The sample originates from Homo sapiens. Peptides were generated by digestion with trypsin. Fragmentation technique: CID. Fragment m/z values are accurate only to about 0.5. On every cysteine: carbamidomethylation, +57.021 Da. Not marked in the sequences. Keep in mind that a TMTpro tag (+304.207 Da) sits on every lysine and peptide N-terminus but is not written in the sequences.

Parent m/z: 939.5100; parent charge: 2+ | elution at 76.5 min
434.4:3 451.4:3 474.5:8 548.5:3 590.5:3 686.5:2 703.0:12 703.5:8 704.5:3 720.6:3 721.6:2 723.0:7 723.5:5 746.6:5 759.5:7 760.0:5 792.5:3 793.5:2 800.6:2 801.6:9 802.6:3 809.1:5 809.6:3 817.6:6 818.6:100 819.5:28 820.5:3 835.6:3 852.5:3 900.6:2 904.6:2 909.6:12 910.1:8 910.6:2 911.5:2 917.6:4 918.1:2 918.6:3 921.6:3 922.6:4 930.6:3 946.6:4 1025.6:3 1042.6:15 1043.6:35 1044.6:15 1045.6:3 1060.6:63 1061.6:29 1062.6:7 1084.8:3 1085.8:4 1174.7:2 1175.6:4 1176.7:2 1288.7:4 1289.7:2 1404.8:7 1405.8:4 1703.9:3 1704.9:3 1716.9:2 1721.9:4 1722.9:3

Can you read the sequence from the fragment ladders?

The 2+ precursor at m/z 939.5100 corresponds to a neutral mass of 1877.005 Da.

y ladder from the C-terminus, baseline water + proton = 19.018:
y? 474.5: +455.5 = a gap of unknown composition
y? 835.6: +361.1 = a gap of unknown composition
y? 1060.6: +225.0 = a gap that may be P + Q (this step gives no order)
y? 1175.6: +115.0 = D
y? 1288.7: +113.1 = L/I
Remaining mass between the last y ion and MH+: 589.3 = a gap that may be E + R, or V + W, after taking off the terminal +304.21 (this step gives no order)

Start at 1.007 (a proton) and follow the b series from the N-terminus:
b1 434.4: +433.4 = E with the terminal +304.21
b2 590.5: +156.1 = R
b3 703.5: +113.0 = L/I
b4 818.6: +115.1 = D
b5 946.6: +128.0 = Q
b6 1043.6: +97.0 = P
b7 1174.7: +131.1 = M
b9 1404.8: +230.1 = a gap that may be D + D, or E + T, or M + V (this step gives no order)
b? 1703.9: +299.1 = a gap that may be L/I + W (this step gives no order)
Gap from the last b ion to MH+ - H2O: 156.1 = R

From these steps alone: ERLDQPM{230.1}{299.1}R. Any L could be I.

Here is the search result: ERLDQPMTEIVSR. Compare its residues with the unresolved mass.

Gap 230.1 -> TE (230.090)
Gap 299.1 -> IVS (299.185)
Calculated mass 1877.000 Da; observed 1877.005 Da.

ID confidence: 98%
Peaks accounted for:
| m/z | ion |
|---|---|
| 434.4 | b1+ |
| 474.5 | y4+ |
| 590.5 | b2+ |
| 703.0 | b9++ |
| 703.5 | b3+ |
| 723.0 | y12++ |
| 800.6 | b4-H2O+ |
| 801.6 | b4-NH3+ |
| 802.6 | b4-NH3+ isotope |
| 818.6 | b4+ |
| 819.5 | b4+ isotope |
| 835.6 | y7+ |
| 930.6 | prec-H2O++ |
| 946.6 | b5+ |
| 1025.6 | b6-H2O+ |
| 1042.6 | y9-H2O+ |
| 1043.6 | b6+ |
| 1044.6 | b6+ isotope |
| 1060.6 | y9+ |
| 1061.6 | y9+ isotope |
| 1174.7 | b7+ |
| 1175.6 | y10+ |
| 1176.7 | y10+ isotope |
| 1288.7 | y11+ |
| 1289.7 | y11+ isotope |
| 1404.8 | b9+ |
| 1405.8 | b9+ isotope |
| 1703.9 | b12+ |
| 1704.9 | b12+ isotope |